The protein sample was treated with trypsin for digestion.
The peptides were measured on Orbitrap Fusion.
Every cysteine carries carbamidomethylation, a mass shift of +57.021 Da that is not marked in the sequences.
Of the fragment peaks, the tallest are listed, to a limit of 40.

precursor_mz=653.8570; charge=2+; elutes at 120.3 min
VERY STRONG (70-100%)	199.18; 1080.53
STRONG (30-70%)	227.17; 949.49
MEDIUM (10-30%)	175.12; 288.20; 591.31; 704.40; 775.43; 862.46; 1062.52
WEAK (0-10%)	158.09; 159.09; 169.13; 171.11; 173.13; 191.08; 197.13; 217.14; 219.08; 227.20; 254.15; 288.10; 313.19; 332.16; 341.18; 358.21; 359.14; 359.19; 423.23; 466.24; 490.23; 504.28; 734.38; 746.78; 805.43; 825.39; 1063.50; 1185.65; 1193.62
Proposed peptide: IIMSSALSSELR - 99%
Calculated mass: 1305.6962 Da
Precursor error: +2.5 ppm
Intensity explained: 87%
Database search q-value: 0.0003
Residues whose order the peaks leave open: S9-E10
Fragment annotation: 158.09 is y1-NH3; 175.12 is y1; 191.08 is internal-MS-CO; 199.18 is a2; 219.08 is internal-MS; 227.17 is b2; 288.20 is y2; 332.16 is internal-IMS; 358.21 is b3; 466.24 is y9-H2O^2; 504.28 is y4; 591.31 is y5; 704.40 is y6; 775.43 is y7; 862.46 is y8; 949.49 is y9; 1062.52 is y10-H2O; 1063.50 is y10-NH3; 1080.53 is y10; 1193.62 is y11